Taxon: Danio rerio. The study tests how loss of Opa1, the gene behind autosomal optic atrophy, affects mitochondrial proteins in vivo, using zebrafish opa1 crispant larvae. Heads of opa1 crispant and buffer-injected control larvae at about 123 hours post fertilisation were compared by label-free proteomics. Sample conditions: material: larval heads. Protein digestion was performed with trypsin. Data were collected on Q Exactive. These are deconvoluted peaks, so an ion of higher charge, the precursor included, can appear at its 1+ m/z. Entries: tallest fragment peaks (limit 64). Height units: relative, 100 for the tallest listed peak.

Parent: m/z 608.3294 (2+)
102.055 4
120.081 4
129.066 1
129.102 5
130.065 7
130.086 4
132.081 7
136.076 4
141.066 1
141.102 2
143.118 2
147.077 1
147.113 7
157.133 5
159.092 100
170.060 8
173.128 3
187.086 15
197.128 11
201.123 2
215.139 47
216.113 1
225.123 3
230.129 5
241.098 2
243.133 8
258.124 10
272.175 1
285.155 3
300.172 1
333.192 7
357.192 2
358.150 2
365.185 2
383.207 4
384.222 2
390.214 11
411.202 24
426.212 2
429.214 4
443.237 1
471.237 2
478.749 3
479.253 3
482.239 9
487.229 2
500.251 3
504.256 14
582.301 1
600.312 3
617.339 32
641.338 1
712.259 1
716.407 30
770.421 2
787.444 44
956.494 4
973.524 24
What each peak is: 147.113 (y1 +K), 333.192 (y2 +W), 390.214 (y3 +G), 504.256 (y4 +N), 617.339 (y5 +L), 716.407 (y6 +V), 787.444 (y7 +A), 973.524 (y8 +W), 243.133 (b2 +EL), 429.214 (b3 +W), 500.251 (b4 +A), 129.102 (y1-H2O), 130.086 (y1-NH3), 487.229 (y4-NH3), 600.312 (y5-NH3), 770.421 (y7-NH3), 956.494 (y8-NH3), 478.749 (y8-NH3²⁺), 225.123 (b2-H2O), 411.202 (b3-H2O), 482.239 (b4-H2O), 102.055 (a1), 215.139 (a2), 230.129 (int. WA-CO), 258.124 (int. WA), 272.175 (int. LW-CO), 285.155 (int. LNG), 300.172 (int. LW), 357.192 (int. WAV), 358.150 (int. NGW), 384.222 (int. VLNG), 471.237 (int. LNGW), 159.092 (imm W), 479.253 (y8-NH3²⁺ isotope)
Best match: ELWAVLNGWK
Confidence: 99%
Other candidates: none found
Elemental formula: C59H86N14O14
Monoisotopic mass: 1214.6448 Da
Mass error: -0.4 ppm
Intensity explained: 83%
Cleavages seen: 8 of 9
Organism: Danio rerio
Neutral mass: 1214.644 Da
Order taken from the database: E1-L2